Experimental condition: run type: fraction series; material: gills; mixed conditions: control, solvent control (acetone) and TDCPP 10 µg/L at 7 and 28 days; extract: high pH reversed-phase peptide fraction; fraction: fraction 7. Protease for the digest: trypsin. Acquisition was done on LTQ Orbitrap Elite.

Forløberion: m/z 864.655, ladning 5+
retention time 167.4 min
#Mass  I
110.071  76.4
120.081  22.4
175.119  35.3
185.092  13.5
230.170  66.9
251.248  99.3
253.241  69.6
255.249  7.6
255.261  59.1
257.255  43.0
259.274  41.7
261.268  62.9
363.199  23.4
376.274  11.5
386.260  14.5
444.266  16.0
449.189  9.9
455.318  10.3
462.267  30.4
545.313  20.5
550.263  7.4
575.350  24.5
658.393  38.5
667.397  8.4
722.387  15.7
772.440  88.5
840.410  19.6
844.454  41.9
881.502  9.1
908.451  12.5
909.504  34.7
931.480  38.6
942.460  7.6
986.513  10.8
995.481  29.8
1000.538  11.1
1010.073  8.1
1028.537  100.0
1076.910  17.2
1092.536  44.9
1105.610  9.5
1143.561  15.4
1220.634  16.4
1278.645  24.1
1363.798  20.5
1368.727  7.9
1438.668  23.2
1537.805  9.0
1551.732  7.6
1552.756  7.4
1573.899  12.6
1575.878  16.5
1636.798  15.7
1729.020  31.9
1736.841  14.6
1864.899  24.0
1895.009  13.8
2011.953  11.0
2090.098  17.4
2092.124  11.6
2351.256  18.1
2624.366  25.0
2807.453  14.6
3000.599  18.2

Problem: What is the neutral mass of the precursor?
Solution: First m/z − 1.00728, then × 5: 4318.239 Da.

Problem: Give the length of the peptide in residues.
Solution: 33 amino acid residues.

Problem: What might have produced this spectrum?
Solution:
1. [TMT6plex]-VDTINHPK[TMT6plex]PDFGDISK[TMT6plex]LDFGDIDPSGEM[Oxidation]IVSTR, secure

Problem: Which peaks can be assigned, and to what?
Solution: y10-CH4SO (1028.537); b5 (772.440); imm(H) (110.071); tag ion (230.170); y10 (1092.536); y8-CH4SO (844.454); y9-CH4SO (931.480); b4 (658.393); y1 (175.119); b6 (909.504); y4 (462.267); y9 (995.481); y5 (575.350); y3 (363.199); imm(F) (120.081); b8 (1363.798); b3 (545.313); b10 (1575.878); b2 (444.266); y6 (722.387); y11-CH4SO (1143.561); b13 (1895.009); y8 (908.451); b21³⁺ (1000.538); a6 (881.502); internal PK[TMT6plex]PD (667.397)

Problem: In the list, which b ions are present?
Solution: b2, b3, b4, b5, b6, b8, b10, b13 and b21.

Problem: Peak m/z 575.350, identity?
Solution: The signal at m/z 575.350 is annotated y5: the last 5 residues (IVSTR), charge 1+.

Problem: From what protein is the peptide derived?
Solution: Arginine kinase (MGAL_10B039074, A0A8B6G3L2), residues 108 to 140.